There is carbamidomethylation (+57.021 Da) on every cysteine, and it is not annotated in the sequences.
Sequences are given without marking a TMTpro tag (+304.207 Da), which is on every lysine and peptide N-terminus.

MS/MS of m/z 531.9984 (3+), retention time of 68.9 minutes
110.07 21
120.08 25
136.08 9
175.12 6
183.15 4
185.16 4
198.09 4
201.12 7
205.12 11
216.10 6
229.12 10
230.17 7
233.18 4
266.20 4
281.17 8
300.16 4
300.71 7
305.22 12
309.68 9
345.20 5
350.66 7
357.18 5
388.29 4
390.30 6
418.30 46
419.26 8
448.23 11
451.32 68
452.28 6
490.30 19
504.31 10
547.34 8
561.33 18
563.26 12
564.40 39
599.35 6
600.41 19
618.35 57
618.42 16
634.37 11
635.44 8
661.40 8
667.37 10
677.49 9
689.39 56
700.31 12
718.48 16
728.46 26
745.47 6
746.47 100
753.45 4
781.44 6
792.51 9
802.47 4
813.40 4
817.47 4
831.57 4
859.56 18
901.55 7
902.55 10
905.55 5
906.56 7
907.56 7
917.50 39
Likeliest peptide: NAAGALDLLK
Estimated confidence: 99%
Molecular formula: C59[13C]14H126N14[15N]4O20
Theoretical neutral mass: 1592.9747 Da
Precursor error: -0.8 ppm
Intensity explained: 38%
Bond coverage: 9 of 9
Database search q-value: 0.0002
Organism: Homo sapiens
Order not fixed by the main ion series: none
Identified fragments: 300.16 is internal ALD; 305.22 is whole tag; 357.18 is internal GALD; 419.26 is b1; 451.32 is y1; 490.30 is b2; 561.33 is b3; 564.40 is y2; 618.35 is b4; 661.40 is a5; 677.49 is y3; 689.39 is b5; 792.51 is y4; 802.47 is b6; 917.50 is b7
Further peaks fit a co-eluting peptide: LESFLHDSWR/3 at m/z 531.95, with 175.12 is y1; 448.23 is y3; 547.34 is b2; 563.26 is y4; 634.37 is b3; 700.31 is y5; 781.44 is b4; 813.40 is y6

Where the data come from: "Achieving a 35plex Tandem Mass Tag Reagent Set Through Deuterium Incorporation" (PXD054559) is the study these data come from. The sample originates from Homo sapiens. Cell lysis in 8 M urea/EPPS, reduction (TCEP), alkylation (iodoacetamide), chloroform-methanol precipitation, Lys-C/trypsin digestion, TMTpro/TMTproD labelling with bridge channel, pooling, Sep-Pak desalting; Orbitrap Exploris 480 / Eclipse LC-MS/MS. Peptides were produced with trypsin as the protease. Fragmentation method: HCD.